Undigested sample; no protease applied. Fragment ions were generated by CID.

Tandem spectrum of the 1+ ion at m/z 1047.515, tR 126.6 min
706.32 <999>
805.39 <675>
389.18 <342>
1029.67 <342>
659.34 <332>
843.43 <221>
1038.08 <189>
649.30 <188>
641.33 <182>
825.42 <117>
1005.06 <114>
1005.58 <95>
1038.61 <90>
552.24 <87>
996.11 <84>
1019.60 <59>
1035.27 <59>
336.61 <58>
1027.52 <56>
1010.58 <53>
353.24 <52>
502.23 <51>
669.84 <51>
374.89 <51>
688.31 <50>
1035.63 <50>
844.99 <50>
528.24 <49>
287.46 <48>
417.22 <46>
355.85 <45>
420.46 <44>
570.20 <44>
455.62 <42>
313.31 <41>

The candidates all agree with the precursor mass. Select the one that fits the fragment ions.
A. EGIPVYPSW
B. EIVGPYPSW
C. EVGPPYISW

Pick B, EIVGPYPSW.

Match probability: 99%
Fragment assignments:
m/z 706.32: y6
m/z 805.39: y7
m/z 389.18: y3
m/z 659.34: b6
m/z 843.43: b8
m/z 649.30: y5
m/z 641.33: b6-H2O
m/z 825.42: b8-H2O
m/z 552.24: y4
m/z 688.31: y6-H2O